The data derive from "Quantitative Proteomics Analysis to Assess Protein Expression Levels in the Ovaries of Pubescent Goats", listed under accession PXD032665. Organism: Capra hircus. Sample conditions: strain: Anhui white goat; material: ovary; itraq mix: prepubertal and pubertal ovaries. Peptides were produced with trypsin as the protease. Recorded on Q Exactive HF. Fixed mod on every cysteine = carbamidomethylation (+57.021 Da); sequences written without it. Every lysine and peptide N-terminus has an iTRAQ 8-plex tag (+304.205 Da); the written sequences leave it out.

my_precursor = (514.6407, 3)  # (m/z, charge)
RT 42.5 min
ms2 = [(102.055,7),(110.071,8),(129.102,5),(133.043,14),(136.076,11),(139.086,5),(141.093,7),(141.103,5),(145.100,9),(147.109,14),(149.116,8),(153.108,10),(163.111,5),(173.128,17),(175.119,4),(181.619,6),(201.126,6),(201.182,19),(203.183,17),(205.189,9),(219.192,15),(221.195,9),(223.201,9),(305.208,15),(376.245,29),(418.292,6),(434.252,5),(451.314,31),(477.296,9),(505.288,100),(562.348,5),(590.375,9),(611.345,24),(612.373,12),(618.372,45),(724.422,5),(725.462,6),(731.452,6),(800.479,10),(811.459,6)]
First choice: AEIISLCK [99%]
Modifications: only the fixed ones; Share of listed intensity explained: 57%; Source protein: Serrate RNA effector molecule homolog (SRRT, A0A452E486); Position in protein: 435-442; Residues the ladder does not order: none
Fragment assignments:
451.314 → y1
611.345 → y2
724.422 → y3
811.459 → y4
376.245 → b1
505.288 → b2
618.372 → b3
731.452 → b4
800.479 → b5-H2O
477.296 → a2
590.375 → a3
102.055 → immonium E
133.043 → immonium C(cam)
305.208 → intact tag